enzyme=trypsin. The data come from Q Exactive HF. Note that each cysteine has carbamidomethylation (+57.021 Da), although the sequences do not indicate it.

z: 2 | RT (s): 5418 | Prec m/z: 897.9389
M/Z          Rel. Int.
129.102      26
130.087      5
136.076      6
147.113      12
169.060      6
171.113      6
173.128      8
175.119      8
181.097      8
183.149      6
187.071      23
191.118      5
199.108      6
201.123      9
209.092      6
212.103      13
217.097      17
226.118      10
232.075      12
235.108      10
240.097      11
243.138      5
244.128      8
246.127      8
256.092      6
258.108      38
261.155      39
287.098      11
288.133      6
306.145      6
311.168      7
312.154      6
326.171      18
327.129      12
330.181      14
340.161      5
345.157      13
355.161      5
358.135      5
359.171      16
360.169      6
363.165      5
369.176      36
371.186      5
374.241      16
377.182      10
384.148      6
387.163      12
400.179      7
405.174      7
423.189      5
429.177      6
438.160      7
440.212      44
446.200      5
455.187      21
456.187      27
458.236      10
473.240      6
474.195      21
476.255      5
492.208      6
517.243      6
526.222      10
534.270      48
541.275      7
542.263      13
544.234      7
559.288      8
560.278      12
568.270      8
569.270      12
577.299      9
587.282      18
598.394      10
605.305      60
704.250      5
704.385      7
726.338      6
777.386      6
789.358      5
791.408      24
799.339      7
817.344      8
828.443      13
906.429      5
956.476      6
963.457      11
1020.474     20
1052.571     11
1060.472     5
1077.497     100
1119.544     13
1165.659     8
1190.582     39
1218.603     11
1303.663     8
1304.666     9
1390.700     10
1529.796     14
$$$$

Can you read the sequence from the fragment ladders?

Converting the precursor at m/z 897.9389 (2+) to neutral mass gives 1793.863 Da.

y series, C-terminal end first, starting from the mass of water plus a proton (19.018):
y1 147.113: +128.095 = K
y2 261.155: +114.042 = N
y3 374.241: +113.086 = L/I
y4 534.270: +160.029 = C(+57.02)
y5 605.305: +71.035 = A
y7 791.408: +186.103 = tentatively S + V, order unknown
y8 906.429: +115.021 = D
y9 963.457: +57.028 = G
y10 1020.474: +57.017 = G
y11 1077.497: +57.023 = G
y13 1303.663: +226.166 = possibly L/I + L/I
y14 1390.700: +87.037 = S
Intact peptide (MH+) less the final y ion: 404.17 = residues left unassigned

b ions, from the N-terminus, starting at a proton (1.007):
b ion 187.071: +186.064 = tentatively W, or A + D, or E + G, order unknown
b ion 258.108: +71.037 = A
b ion 405.174: +147.066 = F
b ion 492.208: +87.034 = S
b ion 1190.582: +698.374 = residues left unassigned

What the steps support is [186.064 Da]AFS[226.166 Da]GGGD[186.103 Da]ACLNK; they leave the rest open. L stands for leucine or isoleucine, which have the same mass.

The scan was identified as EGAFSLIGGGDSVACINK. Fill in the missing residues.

EG accounts for the 186.064 gap (calc. 186.064).
LI accounts for the 226.166 gap (calc. 226.168).
SV accounts for the 186.103 gap (calc. 186.100).
Whole peptide: calculated 1793.862 Da, measured 1793.863.

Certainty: 0.99
Fragment assignments: y1-H2O at 129.102 | y1-NH3 at 130.087 | y1 at 147.113 | b2-H2O at 169.060 | int IG at 171.113 | int SL-CO at 173.128 | b2 at 187.071 | int SL at 201.123 | int FS-H2O at 217.097 | int AC at 232.075 | int FS at 235.108 | b3-H2O at 240.097 | y2-NH3 at 244.128 | b3 at 258.108 | y2 at 261.155 | int GGGD at 287.098 | int AFS-H2O at 288.133 | int AFS at 306.145 | int ACI at 345.157 | int GAFS at 363.165 | y3 at 374.241 | a4 at 377.182 | b4-H2O at 387.163 | b4 at 405.174 | b5-H2O at 474.195 | b5 at 492.208 | y4-NH3 at 517.243 | y4 at 534.270 | b6-H2O at 587.282 | y5 at 605.305 | y7 at 791.408 | y8 at 906.429 | y9 at 963.457 | y10 at 1020.474 | y11-NH3 at 1060.472 | y11 at 1077.497 | b13 at 1190.582 | y13 at 1303.663 | y13 isotope at 1304.666 | y14 at 1390.700
Apparently also in the isolation window: KVVISAPAGNDLPTIVYNTNHETLK (3+), giving b6 at 598.394 | y8 at 956.476 | b11 at 1052.571 | y9 at 1119.544 | b12 at 1165.659 | y10 at 1218.603 | y13 at 1529.796